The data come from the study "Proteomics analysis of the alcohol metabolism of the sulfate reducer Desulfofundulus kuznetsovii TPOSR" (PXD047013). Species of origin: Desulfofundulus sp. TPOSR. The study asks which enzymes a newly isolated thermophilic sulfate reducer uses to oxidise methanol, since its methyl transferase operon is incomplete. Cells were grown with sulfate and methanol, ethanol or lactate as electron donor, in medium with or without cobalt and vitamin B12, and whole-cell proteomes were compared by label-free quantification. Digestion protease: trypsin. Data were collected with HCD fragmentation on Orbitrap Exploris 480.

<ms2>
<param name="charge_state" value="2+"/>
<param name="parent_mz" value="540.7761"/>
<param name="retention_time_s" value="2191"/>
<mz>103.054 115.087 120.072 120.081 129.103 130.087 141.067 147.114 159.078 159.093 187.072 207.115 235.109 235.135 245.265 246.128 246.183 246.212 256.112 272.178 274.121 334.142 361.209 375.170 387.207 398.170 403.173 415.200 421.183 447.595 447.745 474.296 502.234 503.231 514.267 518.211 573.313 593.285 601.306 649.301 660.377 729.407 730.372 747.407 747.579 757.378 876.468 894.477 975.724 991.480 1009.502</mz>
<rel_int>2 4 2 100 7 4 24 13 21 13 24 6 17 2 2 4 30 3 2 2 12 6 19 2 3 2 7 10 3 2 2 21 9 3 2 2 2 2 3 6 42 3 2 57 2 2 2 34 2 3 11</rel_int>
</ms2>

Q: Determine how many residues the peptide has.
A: 9 residues in total.

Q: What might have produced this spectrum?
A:
  ADFSWLDVK (high)

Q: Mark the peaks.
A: 120.08 immonium F, 129.10 y1-18, 130.09 y1-17, 147.11 y1, 159.08 a2, 159.09 immonium W, 187.07 b2, 207.12 internal FS-28, 235.11 internal FS, 246.18 y2, 256.11 internal SW-18, 274.12 internal SW, 334.14 b3, 361.21 y3, 387.21 internal SWL, 415.20 internal WLD, 447.75 y7(2+), 474.30 y4, 502.23 internal SWLD, 514.27 internal WLDV, 660.38 y5, 747.41 y6, 876.47 y7-18, 894.48 y7, 1009.50 y8

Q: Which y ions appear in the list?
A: y1, y2, y3, y4, y5, y6, y7 and y8.

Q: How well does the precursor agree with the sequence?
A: Since the calculated m/z is 540.7717, the error works out to +8.2 ppm.

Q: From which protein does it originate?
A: Bacterial spore germination immunoglobulin-like domain-containing protein (GFC01_12080, A0A6N7IS71, Desulfofundulus thermobenzoicus), residues 107 to 115.